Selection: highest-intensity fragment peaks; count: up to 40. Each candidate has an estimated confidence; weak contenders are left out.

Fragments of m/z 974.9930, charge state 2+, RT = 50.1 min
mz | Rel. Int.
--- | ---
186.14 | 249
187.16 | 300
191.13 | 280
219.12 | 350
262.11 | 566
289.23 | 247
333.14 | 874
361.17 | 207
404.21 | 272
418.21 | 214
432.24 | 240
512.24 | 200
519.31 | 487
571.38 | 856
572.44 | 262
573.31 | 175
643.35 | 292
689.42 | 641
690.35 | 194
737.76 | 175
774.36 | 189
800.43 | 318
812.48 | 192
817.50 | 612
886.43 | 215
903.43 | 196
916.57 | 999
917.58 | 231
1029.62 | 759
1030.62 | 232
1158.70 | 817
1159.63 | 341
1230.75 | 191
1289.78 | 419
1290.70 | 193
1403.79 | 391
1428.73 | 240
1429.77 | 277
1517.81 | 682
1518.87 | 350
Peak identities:
191.13  a2
219.12  b2
289.23  y3
333.14  b3
404.21  a4
418.21  y4
432.24  b4
519.31  y5
643.35  b6-NH3
689.42  y7
690.35  y7 13C
774.36  b7-NH3
817.50  y8
903.43  b8-NH3
916.57  y9
917.58  y9 13C
1029.62  y10
1030.62  y10 13C
1158.70  y11
1159.63  y11 13C
1289.78  y12
1290.70  y12 13C
1403.79  y13
1517.81  y14
1518.87  y14 13C
Putative peptide: AFNVNNMEIVQGITEAAK
Confidence: secure, 99%
Other possibilities: none
Mods: none
Molecular formula: C84H137N23O28S
Monoisotopic mass: 1947.9724 Da
Precursor mass error: -0.5 ppm
Explained intensity: 70%
Backbone bonds with an ion: 13 of 17
From protein: Fructose-bisphosphate aldolase (Ccel_2222, B8I4R0)
Location: 22-39
Taxon: Ruminiclostridium cellulolyticum
Neutral mass: 1947.971 Da
Termini: one end was not made by the enzyme
Residues whose order the peaks leave open: A1-F2, G12-I13, A16-K18

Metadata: Sample conditions: organism: Ruminiclostridium cellulolyticum + Desulfovibrio vulgaris + Methanospirillum hungatei + Methanosaeta concilii; strain: H10 + Hildenborough + JF-1 + GP6; material: cells (quad-culture cell pellet); medium: modified VM medium with 10 g/L cellulose. Proteins were proteolysed with trypsin. Fragmentation was carried out by HCD, with LTQ Orbitrap Elite as the instrument. Expect fragment mass errors of up to 0.5 m/z.